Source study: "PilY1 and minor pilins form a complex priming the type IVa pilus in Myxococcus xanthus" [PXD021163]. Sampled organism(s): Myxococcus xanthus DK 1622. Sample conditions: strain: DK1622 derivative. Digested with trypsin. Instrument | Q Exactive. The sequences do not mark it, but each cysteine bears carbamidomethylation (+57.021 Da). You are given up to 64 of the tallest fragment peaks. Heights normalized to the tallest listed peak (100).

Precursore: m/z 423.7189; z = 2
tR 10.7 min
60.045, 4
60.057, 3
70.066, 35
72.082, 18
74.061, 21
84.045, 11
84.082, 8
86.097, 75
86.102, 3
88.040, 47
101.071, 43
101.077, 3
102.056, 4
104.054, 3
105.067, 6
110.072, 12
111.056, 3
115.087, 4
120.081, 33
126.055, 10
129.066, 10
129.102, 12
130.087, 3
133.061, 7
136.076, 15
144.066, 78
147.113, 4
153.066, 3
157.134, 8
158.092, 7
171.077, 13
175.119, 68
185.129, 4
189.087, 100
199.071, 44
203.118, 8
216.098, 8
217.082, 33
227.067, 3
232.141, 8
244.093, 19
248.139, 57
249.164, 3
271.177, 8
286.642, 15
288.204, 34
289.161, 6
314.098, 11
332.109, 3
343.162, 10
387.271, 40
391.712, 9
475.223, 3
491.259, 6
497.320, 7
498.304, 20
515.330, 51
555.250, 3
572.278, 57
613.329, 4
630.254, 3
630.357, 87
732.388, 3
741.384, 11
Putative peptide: DTDQVIR
Certainty: almost certain, 99%
Close rivals: n/a
PTMs: none
Elemental formula: C34H59N11O14
Share of listed intensity explained: 61%
Backbone bonds with an ion: 5 of 6
Protein's organism: Myxococcus xanthus
Precursor neutral mass: 845.423 Da
Stretches of unproven order: D1-T2
Peak identities: 72.082 is imm V; 74.061 is imm T; 84.045 is imm Q-NH3; 86.097 is imm L/I; 88.040 is a1; 101.071 is imm Q; 158.092 is y1-NH3; 175.119 is y1; 189.087 is a2; 199.071 is b2-H2O; 216.098 is int(DQ-CO); 217.082 is b2; 244.093 is int(DQ); 271.177 is y2-NH3; 288.204 is y2; 314.098 is b3-H2O; 332.109 is b3; 343.162 is int(DQV); 387.271 is y3; 497.320 is y4-H2O; 498.304 is y4-NH3; 515.330 is y4; 613.329 is y5-NH3; 630.357 is y5